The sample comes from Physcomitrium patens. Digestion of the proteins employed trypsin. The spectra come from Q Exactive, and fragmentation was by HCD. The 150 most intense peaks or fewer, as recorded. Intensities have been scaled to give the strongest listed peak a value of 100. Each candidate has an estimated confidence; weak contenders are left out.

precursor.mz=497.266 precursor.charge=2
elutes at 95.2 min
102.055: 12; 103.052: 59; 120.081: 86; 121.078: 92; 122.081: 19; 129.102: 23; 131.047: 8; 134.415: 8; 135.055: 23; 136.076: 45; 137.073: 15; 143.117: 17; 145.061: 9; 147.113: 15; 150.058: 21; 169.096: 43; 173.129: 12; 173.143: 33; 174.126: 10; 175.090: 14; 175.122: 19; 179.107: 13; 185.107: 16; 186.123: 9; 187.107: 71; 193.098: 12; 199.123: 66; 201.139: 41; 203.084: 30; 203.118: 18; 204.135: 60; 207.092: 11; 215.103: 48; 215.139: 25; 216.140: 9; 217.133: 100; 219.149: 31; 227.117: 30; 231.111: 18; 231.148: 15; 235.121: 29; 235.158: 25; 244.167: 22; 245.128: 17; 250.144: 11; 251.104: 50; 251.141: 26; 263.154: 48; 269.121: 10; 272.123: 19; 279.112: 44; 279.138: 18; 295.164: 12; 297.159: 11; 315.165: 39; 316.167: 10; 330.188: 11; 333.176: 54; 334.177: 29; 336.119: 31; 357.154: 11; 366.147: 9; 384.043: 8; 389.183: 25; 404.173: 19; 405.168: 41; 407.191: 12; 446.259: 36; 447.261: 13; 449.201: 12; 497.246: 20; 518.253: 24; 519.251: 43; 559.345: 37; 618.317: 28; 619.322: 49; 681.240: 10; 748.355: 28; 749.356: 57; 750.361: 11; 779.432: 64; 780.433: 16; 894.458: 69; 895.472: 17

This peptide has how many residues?
9 residues in total.

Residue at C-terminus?
K = lysine.

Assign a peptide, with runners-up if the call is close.
VDGYILEGK [0.99]

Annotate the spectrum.
* 147.113 = y1
* 204.135 = y2
* 333.176 = y3
* 446.259 = y4
* 559.345 = y5
* 779.432 = y7
* 894.458 = y8
* 215.103 = b2
* 272.123 = b3
* 129.102 = y1-H2O
* 186.123 = y2-H2O
* 315.165 = y3-H2O
* 187.107 = a2
* 334.177 = internal GYI
* 336.119 = internal DGY
* 447.261 = internal GYIL
* 449.201 = internal DGYI
* 102.055 = imm E
* 136.076 = imm Y
* 316.167 = y3-H2O iso1
* 780.433 = y7 iso1

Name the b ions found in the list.
b2 and b3.